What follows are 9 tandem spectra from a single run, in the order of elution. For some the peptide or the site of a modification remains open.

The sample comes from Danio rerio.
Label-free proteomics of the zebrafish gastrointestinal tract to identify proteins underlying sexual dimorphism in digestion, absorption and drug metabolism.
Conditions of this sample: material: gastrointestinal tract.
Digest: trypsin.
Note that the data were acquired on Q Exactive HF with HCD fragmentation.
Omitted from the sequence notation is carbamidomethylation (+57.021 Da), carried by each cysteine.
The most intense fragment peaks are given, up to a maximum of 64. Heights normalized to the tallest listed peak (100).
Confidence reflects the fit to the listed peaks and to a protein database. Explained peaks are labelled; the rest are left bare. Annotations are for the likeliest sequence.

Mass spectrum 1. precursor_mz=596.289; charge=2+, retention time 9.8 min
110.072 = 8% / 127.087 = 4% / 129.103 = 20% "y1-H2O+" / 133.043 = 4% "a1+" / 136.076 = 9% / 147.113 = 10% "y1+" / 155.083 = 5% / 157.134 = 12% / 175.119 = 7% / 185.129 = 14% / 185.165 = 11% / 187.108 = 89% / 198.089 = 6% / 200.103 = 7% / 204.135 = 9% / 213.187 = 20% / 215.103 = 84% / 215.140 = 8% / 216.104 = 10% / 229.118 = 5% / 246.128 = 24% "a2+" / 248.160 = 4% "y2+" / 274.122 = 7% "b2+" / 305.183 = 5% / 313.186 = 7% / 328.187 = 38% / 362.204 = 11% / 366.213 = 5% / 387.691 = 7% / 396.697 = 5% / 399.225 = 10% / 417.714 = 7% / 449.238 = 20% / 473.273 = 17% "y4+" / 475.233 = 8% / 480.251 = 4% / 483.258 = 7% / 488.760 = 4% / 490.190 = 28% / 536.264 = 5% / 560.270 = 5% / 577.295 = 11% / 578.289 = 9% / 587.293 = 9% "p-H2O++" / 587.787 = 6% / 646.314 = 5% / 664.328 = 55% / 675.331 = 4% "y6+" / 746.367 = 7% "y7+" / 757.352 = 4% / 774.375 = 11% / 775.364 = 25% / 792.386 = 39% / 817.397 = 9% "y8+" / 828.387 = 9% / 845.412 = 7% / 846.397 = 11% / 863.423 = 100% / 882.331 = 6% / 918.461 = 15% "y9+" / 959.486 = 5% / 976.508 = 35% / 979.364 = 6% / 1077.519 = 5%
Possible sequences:
1. CLTAASDPQTK: 90%
Modified residues: only the fixed ones
Backbone bonds with an ion: 7 of 10
Measured neutral mass: 1190.563 Da
Probable co-eluting peptide: DVIAQSQSGTGK, charge 2, m/z 595.80; its peaks: 204.135 y2+ | 215.103 b2+ | 305.183 y3+ | 328.187 b3+ | 362.204 y4+ | 399.225 b4+ | 449.238 y5+ | 577.295 y6+ | 664.328 y7+ | 792.386 y8+ | 863.423 y9+ | 976.508 y10+

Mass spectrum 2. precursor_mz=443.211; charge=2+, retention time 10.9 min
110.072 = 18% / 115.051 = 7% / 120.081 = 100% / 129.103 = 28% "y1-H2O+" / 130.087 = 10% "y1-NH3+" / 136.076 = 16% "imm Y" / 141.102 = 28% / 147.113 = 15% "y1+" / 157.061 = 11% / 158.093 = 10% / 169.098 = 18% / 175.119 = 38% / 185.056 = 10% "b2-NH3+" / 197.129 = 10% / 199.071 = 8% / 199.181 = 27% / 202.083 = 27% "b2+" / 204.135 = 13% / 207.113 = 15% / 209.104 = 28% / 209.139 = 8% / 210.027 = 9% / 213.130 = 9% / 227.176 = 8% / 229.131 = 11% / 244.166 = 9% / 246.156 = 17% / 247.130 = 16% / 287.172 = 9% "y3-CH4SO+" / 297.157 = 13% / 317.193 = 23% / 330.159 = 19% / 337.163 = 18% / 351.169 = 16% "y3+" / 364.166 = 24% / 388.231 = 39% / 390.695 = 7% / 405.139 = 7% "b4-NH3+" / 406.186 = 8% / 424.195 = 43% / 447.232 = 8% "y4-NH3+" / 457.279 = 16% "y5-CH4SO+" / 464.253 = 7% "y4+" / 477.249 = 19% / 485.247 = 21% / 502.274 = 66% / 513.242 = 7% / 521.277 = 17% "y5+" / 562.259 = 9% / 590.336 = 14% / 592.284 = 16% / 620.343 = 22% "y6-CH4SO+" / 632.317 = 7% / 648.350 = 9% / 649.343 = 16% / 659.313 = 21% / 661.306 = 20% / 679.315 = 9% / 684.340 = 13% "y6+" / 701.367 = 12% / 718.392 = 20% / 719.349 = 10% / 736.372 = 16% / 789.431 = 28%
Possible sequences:
1. SNYGIGM[+15.9949]K: 90%
Modified residues: oxidation on M7
Backbone bonds with an ion: 5 of 7
Measured neutral mass: 884.407 Da
Probable co-eluting peptide: PAQIICGK, charge 2, m/z 443.74; its peaks: 169.098 b2+ | 204.135 y2+ | 297.157 b3+ | 364.166 y3+ | 477.249 y4+ | 590.336 y5+ | 718.392 y6+ | 789.431 y7+

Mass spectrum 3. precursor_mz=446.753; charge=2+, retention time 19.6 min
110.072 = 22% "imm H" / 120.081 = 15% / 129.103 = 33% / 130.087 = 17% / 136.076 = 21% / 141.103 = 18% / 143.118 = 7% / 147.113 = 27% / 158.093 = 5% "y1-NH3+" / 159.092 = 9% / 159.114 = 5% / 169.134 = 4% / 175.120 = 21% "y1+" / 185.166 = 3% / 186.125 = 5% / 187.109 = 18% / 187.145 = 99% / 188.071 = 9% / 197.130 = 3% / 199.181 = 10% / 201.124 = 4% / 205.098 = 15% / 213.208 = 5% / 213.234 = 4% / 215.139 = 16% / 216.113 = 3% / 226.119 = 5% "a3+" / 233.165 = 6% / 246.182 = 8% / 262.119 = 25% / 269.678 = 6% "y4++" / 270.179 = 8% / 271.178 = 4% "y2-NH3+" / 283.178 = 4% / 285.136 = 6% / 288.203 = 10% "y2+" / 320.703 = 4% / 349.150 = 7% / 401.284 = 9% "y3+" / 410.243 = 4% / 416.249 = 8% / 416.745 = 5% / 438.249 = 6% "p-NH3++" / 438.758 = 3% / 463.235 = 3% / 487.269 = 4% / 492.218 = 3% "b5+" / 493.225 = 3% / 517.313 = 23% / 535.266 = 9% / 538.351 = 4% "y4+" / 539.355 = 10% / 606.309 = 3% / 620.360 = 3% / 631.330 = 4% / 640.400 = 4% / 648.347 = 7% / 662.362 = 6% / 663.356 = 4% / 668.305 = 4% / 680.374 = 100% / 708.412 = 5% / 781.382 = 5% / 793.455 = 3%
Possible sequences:
1. [-17.0265]-QAATHLLR: 90%
Modified residues: cyclisation to pyroglutamate on the N-terminus
Backbone bonds with an ion: 4 of 7
Measured neutral mass: 891.491 Da

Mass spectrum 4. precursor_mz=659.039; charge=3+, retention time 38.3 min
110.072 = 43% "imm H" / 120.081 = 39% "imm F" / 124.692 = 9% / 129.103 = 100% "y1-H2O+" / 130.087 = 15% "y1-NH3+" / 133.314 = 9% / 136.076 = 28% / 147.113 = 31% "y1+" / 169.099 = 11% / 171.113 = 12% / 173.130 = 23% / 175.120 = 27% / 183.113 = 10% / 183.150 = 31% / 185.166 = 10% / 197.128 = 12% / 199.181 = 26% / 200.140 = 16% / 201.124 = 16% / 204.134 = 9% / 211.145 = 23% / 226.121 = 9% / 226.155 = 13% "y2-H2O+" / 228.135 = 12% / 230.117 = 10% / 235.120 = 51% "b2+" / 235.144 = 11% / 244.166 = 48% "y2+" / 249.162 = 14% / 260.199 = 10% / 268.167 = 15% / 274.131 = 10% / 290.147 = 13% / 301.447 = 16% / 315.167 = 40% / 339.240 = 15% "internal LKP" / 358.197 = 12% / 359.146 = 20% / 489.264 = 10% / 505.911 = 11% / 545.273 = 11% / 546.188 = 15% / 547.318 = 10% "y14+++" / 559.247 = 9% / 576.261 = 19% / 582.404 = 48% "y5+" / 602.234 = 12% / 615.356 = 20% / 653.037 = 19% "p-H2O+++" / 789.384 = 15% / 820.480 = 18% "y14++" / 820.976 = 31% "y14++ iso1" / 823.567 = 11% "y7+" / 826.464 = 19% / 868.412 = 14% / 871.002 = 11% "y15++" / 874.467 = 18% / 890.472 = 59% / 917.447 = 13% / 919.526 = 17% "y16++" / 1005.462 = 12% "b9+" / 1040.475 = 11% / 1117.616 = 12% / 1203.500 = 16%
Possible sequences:
1. HPTPQVTEDFLKPIKPK: 99%
Modified residues: none
Backbone bonds with an ion: 8 of 16
Measured neutral mass: 1974.095 Da

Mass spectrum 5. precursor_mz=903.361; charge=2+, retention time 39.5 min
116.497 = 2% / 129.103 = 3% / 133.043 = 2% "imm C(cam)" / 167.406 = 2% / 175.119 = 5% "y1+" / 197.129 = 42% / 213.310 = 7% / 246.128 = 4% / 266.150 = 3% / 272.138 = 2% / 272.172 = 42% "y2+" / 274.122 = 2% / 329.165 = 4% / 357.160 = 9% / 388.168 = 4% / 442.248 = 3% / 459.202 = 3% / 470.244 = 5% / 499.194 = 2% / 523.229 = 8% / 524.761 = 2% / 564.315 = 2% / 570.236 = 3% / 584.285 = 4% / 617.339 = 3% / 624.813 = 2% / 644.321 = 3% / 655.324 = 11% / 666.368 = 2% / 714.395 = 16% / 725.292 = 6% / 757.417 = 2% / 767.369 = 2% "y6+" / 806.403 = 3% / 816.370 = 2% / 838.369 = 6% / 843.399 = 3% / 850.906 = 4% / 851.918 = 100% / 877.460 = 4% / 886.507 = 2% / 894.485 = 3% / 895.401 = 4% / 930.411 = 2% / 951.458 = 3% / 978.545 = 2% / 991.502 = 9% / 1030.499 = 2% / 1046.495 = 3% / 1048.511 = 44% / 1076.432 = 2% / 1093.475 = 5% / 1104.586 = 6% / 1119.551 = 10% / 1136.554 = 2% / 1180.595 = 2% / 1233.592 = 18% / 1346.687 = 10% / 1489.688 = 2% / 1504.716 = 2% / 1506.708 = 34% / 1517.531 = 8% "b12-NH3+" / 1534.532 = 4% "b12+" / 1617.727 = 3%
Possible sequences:
1. QCNECEAFHWGDPR: 60%
2. something else: 40%
Measured neutral mass: 1804.707 Da

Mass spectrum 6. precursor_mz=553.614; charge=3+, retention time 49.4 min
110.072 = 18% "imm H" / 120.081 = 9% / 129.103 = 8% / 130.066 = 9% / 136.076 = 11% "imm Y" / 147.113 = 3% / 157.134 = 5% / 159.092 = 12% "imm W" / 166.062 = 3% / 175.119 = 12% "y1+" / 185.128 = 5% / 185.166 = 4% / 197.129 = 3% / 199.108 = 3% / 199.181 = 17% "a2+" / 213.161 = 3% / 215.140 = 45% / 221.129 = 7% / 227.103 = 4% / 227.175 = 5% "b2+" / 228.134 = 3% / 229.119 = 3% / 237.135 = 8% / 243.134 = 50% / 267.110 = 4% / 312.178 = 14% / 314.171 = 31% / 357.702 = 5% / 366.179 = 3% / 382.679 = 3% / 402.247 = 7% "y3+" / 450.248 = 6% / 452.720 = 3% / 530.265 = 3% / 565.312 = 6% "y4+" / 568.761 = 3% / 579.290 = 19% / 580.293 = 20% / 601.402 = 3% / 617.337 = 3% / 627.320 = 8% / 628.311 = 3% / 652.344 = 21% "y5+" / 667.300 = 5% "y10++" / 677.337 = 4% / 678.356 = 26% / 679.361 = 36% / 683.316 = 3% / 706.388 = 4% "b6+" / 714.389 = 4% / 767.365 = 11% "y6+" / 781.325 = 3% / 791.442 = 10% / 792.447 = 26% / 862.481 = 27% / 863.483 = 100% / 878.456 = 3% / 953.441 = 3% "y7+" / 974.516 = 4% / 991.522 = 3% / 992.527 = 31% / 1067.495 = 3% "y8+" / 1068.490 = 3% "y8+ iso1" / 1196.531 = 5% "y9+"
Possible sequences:
1. IIVHENWDSYNIR: 99%
Modified residues: none
Backbone bonds with an ion: 10 of 12
Measured neutral mass: 1657.820 Da

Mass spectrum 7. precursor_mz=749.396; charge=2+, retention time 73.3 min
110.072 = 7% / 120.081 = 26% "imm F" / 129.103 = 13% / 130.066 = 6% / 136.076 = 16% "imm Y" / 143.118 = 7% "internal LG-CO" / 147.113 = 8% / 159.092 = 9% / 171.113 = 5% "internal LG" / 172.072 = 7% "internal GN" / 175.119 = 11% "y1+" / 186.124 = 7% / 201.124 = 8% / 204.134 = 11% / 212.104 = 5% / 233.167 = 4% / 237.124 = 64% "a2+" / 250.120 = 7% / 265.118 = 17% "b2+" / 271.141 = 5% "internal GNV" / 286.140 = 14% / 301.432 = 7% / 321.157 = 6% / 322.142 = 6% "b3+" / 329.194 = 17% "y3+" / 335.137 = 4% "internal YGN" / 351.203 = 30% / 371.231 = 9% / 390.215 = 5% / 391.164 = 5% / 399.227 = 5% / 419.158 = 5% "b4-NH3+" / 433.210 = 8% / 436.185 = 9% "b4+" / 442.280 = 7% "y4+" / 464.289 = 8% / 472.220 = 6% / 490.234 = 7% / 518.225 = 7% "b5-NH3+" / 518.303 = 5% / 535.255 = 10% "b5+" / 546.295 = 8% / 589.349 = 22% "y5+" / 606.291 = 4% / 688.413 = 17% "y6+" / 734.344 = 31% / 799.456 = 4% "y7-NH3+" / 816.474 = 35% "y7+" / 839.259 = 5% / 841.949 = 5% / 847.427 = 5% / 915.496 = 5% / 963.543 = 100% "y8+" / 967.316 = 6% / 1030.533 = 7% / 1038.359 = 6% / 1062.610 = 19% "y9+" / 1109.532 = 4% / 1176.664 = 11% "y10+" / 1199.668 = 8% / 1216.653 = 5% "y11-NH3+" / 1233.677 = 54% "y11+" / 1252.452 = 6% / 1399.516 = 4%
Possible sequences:
1. TYGNVFQVFLGPR: 99%
Modified residues: none
Backbone bonds with an ion: 10 of 12
Measured neutral mass: 1496.777 Da

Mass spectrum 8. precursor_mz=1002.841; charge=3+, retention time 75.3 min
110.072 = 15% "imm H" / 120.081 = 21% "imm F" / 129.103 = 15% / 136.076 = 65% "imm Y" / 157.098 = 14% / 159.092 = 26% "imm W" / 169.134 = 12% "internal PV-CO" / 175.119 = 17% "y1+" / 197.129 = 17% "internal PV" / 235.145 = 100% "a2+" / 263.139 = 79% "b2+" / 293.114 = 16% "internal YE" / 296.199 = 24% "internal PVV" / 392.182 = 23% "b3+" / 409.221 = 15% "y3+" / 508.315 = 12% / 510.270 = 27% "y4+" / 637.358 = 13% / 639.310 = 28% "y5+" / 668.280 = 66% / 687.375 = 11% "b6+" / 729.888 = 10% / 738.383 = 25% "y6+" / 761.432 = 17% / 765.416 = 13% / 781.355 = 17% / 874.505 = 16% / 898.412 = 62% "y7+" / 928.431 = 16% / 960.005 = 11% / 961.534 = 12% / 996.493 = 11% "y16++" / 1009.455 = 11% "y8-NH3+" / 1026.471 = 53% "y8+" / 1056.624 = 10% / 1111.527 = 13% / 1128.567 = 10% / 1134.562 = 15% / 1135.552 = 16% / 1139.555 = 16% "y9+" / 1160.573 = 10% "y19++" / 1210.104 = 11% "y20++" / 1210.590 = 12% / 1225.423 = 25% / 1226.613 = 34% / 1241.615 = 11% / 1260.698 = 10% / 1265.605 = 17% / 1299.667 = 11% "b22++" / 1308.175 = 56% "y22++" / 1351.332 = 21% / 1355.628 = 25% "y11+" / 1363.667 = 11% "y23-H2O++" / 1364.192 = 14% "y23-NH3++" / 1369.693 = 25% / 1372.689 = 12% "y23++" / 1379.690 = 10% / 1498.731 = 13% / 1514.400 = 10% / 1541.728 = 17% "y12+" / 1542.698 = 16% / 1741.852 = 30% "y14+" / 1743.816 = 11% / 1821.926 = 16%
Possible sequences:
1. VYEPVVVTQHISLWESLQCVETSFR: 99%
Modified residues: only the fixed ones
Backbone bonds with an ion: 16 of 24
Measured neutral mass: 3005.501 Da

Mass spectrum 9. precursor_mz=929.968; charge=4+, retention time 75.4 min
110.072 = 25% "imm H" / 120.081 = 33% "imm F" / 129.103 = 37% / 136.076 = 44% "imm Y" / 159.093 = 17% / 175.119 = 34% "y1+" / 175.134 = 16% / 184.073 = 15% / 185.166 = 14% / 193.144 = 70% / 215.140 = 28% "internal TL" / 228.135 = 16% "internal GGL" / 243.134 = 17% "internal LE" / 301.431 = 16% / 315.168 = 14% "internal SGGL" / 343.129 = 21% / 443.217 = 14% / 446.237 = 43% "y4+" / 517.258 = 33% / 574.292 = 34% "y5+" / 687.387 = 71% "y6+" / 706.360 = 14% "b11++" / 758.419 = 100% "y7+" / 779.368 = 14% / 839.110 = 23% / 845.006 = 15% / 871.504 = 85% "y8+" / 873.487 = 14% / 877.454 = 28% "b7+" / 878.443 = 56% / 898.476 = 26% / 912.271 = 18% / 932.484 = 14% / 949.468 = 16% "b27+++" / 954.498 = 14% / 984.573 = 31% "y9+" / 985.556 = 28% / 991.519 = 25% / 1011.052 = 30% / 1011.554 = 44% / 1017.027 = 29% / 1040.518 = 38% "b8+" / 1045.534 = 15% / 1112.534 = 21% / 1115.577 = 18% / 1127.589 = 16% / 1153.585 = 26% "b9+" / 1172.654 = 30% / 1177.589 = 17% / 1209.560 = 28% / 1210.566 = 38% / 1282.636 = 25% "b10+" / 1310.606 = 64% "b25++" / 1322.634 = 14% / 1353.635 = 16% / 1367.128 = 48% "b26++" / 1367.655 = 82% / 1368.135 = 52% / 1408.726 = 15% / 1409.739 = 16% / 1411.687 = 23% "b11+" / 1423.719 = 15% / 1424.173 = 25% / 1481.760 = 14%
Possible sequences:
1. RPDFFTLYLEEPDSSGHSSGPVSGGLILALQGVDR: 90%
Modified residues: none
Backbone bonds with an ion: 13 of 34
Measured neutral mass: 3715.843 Da